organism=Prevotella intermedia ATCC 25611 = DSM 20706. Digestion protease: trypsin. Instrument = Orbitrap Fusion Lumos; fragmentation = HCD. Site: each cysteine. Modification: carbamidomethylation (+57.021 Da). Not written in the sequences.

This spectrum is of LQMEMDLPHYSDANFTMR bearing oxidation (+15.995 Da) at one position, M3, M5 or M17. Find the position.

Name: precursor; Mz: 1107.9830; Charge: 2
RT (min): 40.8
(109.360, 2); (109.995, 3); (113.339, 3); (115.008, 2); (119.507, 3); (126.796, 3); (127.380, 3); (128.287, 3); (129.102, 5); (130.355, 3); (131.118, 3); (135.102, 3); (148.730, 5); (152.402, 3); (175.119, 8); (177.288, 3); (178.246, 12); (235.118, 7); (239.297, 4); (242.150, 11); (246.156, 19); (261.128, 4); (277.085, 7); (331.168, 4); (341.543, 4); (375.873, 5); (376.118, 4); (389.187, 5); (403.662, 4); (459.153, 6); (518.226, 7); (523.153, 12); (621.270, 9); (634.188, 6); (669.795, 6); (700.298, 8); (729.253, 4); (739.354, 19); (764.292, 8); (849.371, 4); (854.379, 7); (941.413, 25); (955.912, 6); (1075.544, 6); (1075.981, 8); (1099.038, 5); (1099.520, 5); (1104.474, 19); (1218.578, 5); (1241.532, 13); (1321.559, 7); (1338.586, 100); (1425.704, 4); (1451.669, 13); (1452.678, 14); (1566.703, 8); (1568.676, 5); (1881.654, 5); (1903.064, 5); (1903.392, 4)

The site is M3, that is, LQM[+15.9949]EMDLPHYSDANFTMR. Checked against b(3) at 389.187, b(4) at 518.226 and y(14)^2+ at 849.371: M3 fits, no fit for M5. The assignment to M3 agrees with y(6) at 739.354, y(9) at 1104.474 and y(11) at 1338.586, while the assignment to M17 does not.

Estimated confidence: 99%
Labelled peaks: 175.119: y(1) | 235.118: internal-PH | 242.150: b(2) | 277.085: internal-M[+15.9949]E | 376.118: internal-EMD | 389.187: b(3) | 518.226: b(4) | 523.153: internal-M[+15.9949]EMD | 621.270: y(10)^2+ | 669.795: y(11)^2+ | 700.298: b(6)-CH4SO | 739.354: y(6) | 764.292: b(6) | 849.371: y(14)^2+ | 854.379: y(7) | 941.413: y(8) | 1075.981: p-CH4SO^2+ | 1104.474: y(9) | 1241.532: y(10) | 1321.559: y(11)-NH3 | 1338.586: y(11) | 1451.669: y(12) | 1452.678: y(12) 13C | 1566.703: y(13)